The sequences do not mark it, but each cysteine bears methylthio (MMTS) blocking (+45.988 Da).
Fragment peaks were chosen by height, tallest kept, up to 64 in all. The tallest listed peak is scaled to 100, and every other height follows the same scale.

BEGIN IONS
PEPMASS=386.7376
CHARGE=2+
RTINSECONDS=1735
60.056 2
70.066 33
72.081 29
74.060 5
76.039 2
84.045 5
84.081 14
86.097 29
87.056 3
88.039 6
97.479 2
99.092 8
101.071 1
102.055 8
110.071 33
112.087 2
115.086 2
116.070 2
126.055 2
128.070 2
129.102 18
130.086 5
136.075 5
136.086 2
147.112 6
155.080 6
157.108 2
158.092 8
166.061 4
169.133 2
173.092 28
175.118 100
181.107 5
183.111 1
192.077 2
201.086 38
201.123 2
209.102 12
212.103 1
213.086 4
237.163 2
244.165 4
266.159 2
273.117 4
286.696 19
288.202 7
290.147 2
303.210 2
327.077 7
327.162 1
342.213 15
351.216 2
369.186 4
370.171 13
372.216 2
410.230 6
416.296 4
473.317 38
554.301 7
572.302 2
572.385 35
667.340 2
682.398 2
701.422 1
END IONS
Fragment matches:
- 175.118: y1
- 303.210: y2
- 416.296: y3
- 473.317: y4
- 237.163: y4++
- 572.385: y5
- 286.696: y5++
- 701.422: y6
- 351.216: y6++
- 201.086: b2
- 157.108: y1-H2O
- 158.092: y1-NH3
- 342.213: y6-H2O++
- 173.092: a2
- 72.081: imm. V
- 84.045: imm. E-H2O
- 84.081: imm. K-NH3
- 86.097: imm. L/I
- 102.055: imm. E
- 112.087: imm. R-NH3
Candidates, best first:
1. AEVGLKR [99%]
Mods: none
Molecular formula: C33H61N11O10
Mass error: +0.5 ppm
Share of listed intensity explained: 61%
Measured neutral mass: 771.461 Da

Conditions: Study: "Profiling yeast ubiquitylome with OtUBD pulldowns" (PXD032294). This one is from Saccharomyces cerevisiae. The sample: material: whole cell lysate, affinity pulldown eluate; medium: YPD; time: mid-exponential phase. The digesting enzyme was trypsin. Recorded on Q Exactive.